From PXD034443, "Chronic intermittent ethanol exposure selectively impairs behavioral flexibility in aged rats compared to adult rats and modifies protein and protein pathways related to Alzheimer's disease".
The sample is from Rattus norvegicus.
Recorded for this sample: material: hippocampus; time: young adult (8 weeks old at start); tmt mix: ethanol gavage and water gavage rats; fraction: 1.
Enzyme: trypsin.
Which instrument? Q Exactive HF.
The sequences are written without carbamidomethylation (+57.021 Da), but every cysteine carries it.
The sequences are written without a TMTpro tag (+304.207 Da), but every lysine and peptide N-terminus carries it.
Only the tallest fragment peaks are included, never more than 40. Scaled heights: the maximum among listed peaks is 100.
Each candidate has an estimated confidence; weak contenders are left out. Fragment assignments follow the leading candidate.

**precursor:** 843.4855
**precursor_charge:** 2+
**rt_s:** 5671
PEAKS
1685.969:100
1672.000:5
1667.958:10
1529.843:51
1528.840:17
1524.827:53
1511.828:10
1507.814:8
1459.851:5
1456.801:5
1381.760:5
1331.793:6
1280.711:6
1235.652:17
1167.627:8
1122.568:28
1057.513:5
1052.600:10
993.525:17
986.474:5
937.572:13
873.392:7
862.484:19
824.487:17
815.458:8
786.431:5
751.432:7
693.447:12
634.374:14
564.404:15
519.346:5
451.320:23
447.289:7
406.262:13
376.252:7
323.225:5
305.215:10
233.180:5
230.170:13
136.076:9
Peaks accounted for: y1 +K 451.32 | y2 +L 564.40 | y3 +E 693.45 | y4 +M 824.49 | y5 +I 937.57 | y6 +D 1052.60 | y7 +D 1167.63 | y8 +I 1280.71 | b1 +T 406.26 | b2 +I 519.35 | b3 +D 634.37 | b5 +DI 862.48 | b6 +M 993.53 | b7 +E 1122.57 | b8 +L 1235.65 | precursor 1685.97 | tag ion 305.22
Candidate sequences: {"TIDDIMELK": "secure"}
Modified residues: only the fixed ones | Molecular formula: C62[13C]14H130N12[15N]4O23S | Calculated monoisotopic mass: 1684.9567 Da | Backbone bonds with an ion: 8 of 8 | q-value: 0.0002 | Order not shown by the fragments: none